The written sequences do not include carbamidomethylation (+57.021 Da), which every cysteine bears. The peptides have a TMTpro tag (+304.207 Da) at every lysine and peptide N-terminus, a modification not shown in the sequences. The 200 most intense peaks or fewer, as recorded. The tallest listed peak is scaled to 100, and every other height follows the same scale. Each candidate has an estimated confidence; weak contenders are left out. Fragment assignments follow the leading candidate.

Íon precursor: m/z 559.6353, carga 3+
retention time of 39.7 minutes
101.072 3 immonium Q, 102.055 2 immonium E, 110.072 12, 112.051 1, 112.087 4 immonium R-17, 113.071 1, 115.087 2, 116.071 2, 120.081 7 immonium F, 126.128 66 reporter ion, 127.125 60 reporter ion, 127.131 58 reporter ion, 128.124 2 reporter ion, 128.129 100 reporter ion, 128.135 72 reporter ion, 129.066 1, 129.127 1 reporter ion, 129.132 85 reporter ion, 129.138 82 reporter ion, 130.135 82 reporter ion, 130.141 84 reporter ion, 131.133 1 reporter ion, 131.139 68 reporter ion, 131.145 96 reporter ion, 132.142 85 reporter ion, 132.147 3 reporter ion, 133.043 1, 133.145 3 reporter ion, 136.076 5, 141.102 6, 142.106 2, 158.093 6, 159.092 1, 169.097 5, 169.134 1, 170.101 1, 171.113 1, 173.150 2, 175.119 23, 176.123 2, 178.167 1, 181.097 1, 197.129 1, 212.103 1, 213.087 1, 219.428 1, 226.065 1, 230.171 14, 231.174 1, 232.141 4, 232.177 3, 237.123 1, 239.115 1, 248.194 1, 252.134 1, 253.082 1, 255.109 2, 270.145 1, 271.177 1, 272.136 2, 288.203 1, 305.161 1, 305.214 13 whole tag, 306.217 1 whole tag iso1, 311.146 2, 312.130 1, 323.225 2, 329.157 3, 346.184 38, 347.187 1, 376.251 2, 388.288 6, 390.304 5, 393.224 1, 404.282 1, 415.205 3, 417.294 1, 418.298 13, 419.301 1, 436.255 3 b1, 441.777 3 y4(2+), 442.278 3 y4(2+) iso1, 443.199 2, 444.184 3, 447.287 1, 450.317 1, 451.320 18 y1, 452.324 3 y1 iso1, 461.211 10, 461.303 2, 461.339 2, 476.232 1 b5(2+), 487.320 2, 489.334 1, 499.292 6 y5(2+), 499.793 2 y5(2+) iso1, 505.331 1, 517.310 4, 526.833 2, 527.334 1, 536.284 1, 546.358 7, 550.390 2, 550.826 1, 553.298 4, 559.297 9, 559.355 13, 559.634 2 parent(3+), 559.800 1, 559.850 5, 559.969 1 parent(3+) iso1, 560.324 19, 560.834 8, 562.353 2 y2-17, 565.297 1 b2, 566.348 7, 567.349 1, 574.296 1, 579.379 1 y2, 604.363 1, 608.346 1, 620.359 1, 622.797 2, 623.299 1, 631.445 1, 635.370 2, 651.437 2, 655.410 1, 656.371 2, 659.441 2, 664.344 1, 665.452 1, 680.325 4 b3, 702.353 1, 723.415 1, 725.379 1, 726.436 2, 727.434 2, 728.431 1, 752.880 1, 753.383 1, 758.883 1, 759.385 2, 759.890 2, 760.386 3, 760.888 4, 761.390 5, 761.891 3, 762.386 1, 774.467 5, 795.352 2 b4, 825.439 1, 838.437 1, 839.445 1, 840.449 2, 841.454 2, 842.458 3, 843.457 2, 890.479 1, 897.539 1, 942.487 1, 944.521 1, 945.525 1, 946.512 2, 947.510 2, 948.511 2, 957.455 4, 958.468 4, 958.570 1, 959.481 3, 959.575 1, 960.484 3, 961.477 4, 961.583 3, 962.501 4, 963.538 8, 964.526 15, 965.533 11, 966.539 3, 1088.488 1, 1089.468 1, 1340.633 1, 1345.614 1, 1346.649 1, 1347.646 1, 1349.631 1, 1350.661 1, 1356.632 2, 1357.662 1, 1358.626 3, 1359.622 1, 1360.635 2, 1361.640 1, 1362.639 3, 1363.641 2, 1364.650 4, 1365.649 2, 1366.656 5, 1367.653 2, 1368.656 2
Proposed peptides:
1. MEDDRFQK 0.90
PTMs: only the fixed ones; Formula: C60[13C]14H119N15[15N]4O22S; Theoretical neutral mass: 1675.8849 Da; Matched intensity: 68%; Bonds covered: 7 of 7; Precursor neutral mass: 1675.884 Da; Order taken from the database: none

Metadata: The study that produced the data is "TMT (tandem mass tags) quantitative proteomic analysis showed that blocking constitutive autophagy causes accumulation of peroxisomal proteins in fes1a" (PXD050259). The sample originates from Arabidopsis thaliana. Sample conditions: material: seedlings; medium: MS solid medium. Protein digestion was performed with trypsin. Spectra from Q Exactive HF, fragmentation method HCD.